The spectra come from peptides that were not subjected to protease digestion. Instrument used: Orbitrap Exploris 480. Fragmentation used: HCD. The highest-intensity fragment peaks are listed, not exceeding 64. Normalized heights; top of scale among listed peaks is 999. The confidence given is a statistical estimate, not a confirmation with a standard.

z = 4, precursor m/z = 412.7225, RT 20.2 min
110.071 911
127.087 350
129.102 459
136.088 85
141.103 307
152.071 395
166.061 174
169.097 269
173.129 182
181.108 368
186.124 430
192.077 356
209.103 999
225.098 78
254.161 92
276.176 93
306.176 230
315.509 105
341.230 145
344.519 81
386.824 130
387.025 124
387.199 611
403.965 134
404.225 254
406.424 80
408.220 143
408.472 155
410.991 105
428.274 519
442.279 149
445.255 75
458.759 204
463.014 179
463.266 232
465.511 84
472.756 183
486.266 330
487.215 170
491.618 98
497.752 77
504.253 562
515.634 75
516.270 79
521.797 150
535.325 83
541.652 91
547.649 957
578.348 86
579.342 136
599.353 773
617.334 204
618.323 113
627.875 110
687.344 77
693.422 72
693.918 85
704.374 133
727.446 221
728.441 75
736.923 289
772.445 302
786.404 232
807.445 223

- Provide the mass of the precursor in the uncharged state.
  1646.861 Da. Working: subtract the proton mass 1.00728 from the m/z, then multiply by 4.

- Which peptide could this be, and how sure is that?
  1. RALTHIDHSLSRQN | 0.99

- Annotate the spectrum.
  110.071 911 immonium H
127.087 350 unassigned
129.102 459 unassigned
136.088 85 unassigned
141.103 307 unassigned
152.071 395 unassigned
166.061 174 unassigned
169.097 269 unassigned
173.129 182 unassigned
181.108 368 unassigned
186.124 430 unassigned
192.077 356 unassigned
209.103 999 unassigned
225.098 78 unassigned
254.161 92 unassigned
276.176 93 unassigned
306.176 230 unassigned
315.509 105 b8+++
341.230 145 b3
344.519 81 b9+++
386.824 130 unassigned
387.025 124 unassigned
387.199 611 unassigned
403.965 134 unassigned
404.225 254 b7++
406.424 80 unassigned
408.220 143 p-H2O++++
408.472 155 p-NH3++++
410.991 105 unassigned
428.274 519 unassigned
442.279 149 b4
445.255 75 unassigned
458.759 204 unassigned
463.014 179 unassigned
463.266 232 unassigned
465.511 84 unassigned
472.756 183 b8++
486.266 330 unassigned
487.215 170 unassigned
491.618 98 unassigned
497.752 77 unassigned
504.253 562 y4
515.634 75 unassigned
516.270 79 b9++
521.797 150 unassigned
535.325 83 unassigned
541.652 91 unassigned
547.649 957 unassigned
578.348 86 unassigned
579.342 136 b5
599.353 773 unassigned
617.334 204 y5
618.323 113 unassigned
627.875 110 unassigned
687.344 77 y6-NH3
693.422 72 unassigned
693.918 85 unassigned
704.374 133 y6
727.446 221 unassigned
728.441 75 unassigned
736.923 289 unassigned
772.445 302 unassigned
786.404 232 unassigned
807.445 223 b7

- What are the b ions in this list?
  b3, b4, b5, b7, b8 and b9.

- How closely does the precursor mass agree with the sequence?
  The calculated m/z is 412.7223, so the error is +0.5 ppm.

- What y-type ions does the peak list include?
  y4, y5 and y6.